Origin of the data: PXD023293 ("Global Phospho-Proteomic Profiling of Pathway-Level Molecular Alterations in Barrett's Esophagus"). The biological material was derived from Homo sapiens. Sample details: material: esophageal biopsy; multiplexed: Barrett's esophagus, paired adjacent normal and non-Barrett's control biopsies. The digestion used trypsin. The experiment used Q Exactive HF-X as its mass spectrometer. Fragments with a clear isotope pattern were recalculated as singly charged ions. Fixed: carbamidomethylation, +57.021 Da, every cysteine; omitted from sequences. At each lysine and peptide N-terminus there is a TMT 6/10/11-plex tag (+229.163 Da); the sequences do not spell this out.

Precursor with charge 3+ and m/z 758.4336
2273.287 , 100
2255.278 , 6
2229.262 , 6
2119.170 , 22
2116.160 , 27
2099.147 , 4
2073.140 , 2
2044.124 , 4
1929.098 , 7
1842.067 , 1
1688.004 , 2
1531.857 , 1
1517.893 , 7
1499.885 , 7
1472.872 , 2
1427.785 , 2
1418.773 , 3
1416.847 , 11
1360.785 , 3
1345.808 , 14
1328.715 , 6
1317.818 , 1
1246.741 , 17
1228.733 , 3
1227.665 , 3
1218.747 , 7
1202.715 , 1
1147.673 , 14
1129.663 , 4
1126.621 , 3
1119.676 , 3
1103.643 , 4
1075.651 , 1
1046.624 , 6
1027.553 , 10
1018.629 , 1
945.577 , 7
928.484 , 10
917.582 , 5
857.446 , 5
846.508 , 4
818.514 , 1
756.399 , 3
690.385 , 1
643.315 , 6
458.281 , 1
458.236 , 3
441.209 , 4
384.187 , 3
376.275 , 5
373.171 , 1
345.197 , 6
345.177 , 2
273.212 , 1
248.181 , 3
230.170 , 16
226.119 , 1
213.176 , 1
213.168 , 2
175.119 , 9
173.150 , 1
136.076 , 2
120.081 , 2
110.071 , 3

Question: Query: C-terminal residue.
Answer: Residue: arginine (R).

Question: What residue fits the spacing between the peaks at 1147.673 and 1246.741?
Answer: The gap is 99.068, which matches valine (V), residue mass 99.068.

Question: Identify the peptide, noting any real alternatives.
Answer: DSGKVTTVVATLGQGPER (0.99)

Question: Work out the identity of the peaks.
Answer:
175.119  y1
230.170  cleaved tag
345.197  b1
384.187  y3-NH3
441.209  y4-NH3
458.236  y4
643.315  y6
756.399  y7
818.514  a4
846.508  b4
857.446  y8
917.582  a5
928.484  y9
945.577  b5
1018.629  a6
1027.553  y10
1046.624  b6
1119.676  a7
1126.621  y11
1129.663  b7-H2O
1147.673  b7
1218.747  a8
1227.665  y12
1228.733  b8-H2O
1246.741  b8
1317.818  a9
1328.715  y13
1345.808  b9
1416.847  b10
1427.785  y14
1499.885  b11-H2O
1517.893  b11
1688.004  b13
1842.067  y16
1929.098  y17
2273.287  prec

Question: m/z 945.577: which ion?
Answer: The ion b5 gives the peak at m/z 945.577; it corresponds to the first 5 residues (DSGKV), charge 1+.